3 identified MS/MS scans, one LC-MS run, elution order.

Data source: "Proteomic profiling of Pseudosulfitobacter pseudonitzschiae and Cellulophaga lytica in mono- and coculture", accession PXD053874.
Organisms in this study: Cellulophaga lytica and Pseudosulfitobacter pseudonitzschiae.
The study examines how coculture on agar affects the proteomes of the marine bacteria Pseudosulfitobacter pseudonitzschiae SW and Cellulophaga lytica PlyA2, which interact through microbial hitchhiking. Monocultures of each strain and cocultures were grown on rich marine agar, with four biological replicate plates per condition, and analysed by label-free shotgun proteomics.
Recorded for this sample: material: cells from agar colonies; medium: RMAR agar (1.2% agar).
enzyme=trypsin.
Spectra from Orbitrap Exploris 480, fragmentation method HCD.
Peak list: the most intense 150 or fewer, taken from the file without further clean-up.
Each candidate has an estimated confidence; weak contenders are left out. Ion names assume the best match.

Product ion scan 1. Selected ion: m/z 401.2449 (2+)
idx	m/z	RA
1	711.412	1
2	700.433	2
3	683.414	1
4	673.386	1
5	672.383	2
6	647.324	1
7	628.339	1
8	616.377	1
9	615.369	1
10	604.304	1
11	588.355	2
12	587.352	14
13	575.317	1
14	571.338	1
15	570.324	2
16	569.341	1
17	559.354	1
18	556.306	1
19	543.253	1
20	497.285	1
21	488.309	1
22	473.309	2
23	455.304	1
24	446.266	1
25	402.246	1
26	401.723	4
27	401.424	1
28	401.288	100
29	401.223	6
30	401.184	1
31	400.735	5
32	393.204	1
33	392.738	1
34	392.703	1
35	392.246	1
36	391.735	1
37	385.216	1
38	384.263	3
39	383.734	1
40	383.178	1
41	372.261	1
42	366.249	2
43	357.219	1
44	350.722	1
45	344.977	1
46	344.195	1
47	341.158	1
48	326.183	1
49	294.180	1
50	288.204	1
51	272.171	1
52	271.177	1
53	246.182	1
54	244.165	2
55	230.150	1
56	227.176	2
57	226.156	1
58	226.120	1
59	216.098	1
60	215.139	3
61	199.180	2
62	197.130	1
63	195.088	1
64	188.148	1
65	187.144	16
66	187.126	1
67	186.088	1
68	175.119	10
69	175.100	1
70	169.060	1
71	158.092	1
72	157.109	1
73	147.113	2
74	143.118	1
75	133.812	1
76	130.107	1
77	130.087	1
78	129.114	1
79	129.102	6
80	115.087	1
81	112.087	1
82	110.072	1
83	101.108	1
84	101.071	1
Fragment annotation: imm(K) = 101.108, y1-H2O = 129.102, y1-NH3 = 130.087, y1-H2O M+1 = 130.107, y1 = 147.113, a2 = 187.144, a2 M+1 = 188.148, b2-H2O = 197.130, b2 = 215.139, NT internal = 216.098, y2-H2O = 226.156, TK internal = 230.150, y2 = 244.165, y5²⁺ = 294.180, NTK-H2O internal = 326.183, NTK internal = 344.195, y6²⁺ = 350.722, y3 = 372.261, y4 = 473.309, y5-H2O = 569.341, y5-NH3 = 570.324, y5 = 587.352, y5 M+1 = 588.355, y6-NH3 = 683.414, y6 = 700.433
Candidate: TLNTKPK (almost certain)
Formula: C35H64N10O11 | Monoisotopic mass: 800.4756 Da | Precursor mass error: -0.4 ppm | From protein: Zinc-dependent metalloprotease (Celly_1656, F0RAS4)

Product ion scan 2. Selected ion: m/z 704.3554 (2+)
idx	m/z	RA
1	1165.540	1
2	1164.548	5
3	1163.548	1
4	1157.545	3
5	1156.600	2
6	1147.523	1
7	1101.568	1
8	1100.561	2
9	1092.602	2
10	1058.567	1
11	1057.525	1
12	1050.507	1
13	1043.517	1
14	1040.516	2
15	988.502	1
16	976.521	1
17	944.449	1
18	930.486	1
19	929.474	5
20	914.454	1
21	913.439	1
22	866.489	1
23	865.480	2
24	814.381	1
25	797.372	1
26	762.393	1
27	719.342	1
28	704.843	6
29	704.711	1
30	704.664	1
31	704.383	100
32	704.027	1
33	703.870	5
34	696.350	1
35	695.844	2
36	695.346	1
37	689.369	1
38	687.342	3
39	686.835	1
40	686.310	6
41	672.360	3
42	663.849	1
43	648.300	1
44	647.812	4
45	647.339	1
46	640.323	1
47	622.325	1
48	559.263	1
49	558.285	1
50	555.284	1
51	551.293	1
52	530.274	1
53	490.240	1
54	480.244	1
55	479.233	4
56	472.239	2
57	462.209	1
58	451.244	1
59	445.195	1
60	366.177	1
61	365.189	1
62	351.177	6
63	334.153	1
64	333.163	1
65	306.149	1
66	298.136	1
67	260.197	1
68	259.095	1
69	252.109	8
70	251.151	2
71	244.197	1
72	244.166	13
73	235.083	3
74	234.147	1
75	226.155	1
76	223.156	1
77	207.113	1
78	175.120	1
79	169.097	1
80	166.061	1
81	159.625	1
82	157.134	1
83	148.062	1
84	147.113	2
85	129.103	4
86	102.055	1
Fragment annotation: y1-H2O = 129.103, y1 = 147.113, y2-H2O = 226.155, b2-NH3 = 235.083, y2 = 244.166, b2 = 252.109, b3-H2O = 333.163, b3-NH3 = 334.153, b3 = 351.177, b7-NH3²⁺ = 365.189, a4 = 451.244, b4-NH3 = 462.209, b4 = 479.233, b5-H2O = 558.285, b5-NH3 = 559.263, y12²⁺ = 647.339, precursor-CH4SO²⁺ = 672.360, b6 = 689.369, precursor-H2O²⁺ = 695.346, precursor-NH3²⁺ = 695.844, precursor-NH3²⁺ M+1 = 696.350, y7 = 719.342, y9-CH4SO = 865.480, y9-CH4SO M+1 = 866.489, y9 = 929.474, y9 M+1 = 930.486, y10-NH3 = 1040.516, y10 = 1057.525, y11-CH4SO = 1092.602, b11-NH3 = 1147.523, y11 = 1156.600, b11 = 1164.548
Candidate: NHVQPIGM[Oxidation]GVDPK (almost certain)
Formula: C60H98N18O19S | Monoisotopic mass: 1406.6976 Da | Precursor mass error: -1.0 ppm | From protein: Pyruvate dehydrogenase E1 component subunit alpha (pdhA, F0REB7)

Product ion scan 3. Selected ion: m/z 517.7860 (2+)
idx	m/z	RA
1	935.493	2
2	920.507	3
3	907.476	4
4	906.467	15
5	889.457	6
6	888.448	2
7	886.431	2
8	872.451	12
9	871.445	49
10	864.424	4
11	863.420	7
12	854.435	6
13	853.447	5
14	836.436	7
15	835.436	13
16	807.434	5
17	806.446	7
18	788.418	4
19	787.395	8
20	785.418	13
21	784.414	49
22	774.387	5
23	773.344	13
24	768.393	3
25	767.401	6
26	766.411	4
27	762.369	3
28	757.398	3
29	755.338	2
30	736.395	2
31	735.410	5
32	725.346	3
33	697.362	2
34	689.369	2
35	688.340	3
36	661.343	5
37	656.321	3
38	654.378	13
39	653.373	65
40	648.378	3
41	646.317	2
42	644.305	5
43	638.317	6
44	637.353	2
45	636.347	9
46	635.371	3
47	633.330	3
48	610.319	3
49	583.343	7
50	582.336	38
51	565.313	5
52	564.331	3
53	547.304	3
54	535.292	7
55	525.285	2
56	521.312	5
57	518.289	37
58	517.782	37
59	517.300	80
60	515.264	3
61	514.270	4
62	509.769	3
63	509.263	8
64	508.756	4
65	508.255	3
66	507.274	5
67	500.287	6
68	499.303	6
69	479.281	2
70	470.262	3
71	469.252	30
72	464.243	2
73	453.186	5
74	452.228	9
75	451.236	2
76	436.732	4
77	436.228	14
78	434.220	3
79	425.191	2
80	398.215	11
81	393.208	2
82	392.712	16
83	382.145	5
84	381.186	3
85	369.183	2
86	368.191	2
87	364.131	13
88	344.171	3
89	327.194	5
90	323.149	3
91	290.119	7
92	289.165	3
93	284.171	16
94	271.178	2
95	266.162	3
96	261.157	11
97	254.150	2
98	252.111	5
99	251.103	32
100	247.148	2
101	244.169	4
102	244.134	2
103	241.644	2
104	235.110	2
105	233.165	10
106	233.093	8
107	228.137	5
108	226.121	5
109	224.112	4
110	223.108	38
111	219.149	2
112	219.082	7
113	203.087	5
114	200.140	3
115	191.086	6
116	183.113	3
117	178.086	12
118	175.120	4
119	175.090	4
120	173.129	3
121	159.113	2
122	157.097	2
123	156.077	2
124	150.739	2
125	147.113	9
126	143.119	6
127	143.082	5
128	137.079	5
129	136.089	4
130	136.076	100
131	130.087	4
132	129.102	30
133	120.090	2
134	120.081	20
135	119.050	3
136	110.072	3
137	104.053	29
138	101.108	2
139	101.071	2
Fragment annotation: imm(Q) = 101.071, a1 = 101.108, imm(F) = 120.081, y1-H2O = 129.102, y1-NH3 = 130.087, y1 = 147.113, b2-NH3 = 183.113, b2 = 200.140, y2-NH3 = 244.134, b3-NH3 = 254.150, y2 = 261.157, b3 = 271.178, b8-NH3²⁺ = 436.228, b8-NH3²⁺ M+1 = 436.732, precursor-NH3²⁺ = 509.263, precursor-NH3²⁺ M+1 = 509.769, b5 = 514.270, y4 = 521.312, y5 = 636.347, y5 M+1 = 637.353, b6-NH3 = 644.305, b6 = 661.343, b7-NH3 = 757.398, y7 = 835.436, y7 M+1 = 836.436, b8-NH3 = 871.445, b8-NH3 M+1 = 872.451, b8 = 888.448, y8-NH3 = 889.457, y8 = 906.467, y8 M+1 = 907.476
Candidate: KAAQDFLNK (almost certain)
Formula: C46H75N13O14 | Monoisotopic mass: 1033.5556 Da | Precursor mass error: +1.7 ppm | From protein: DNA topoisomerase 1 (topA, F0RCB6)
Looks chimeric with: YSMALANHK, charge 2, m/z 517.76; its peaks: b2 = 251.103, y2 = 284.171, b3 = 382.145, y3 = 398.215, b4 = 453.186, y4 = 469.252, y5 = 582.336, y6 = 653.373, y7 = 784.414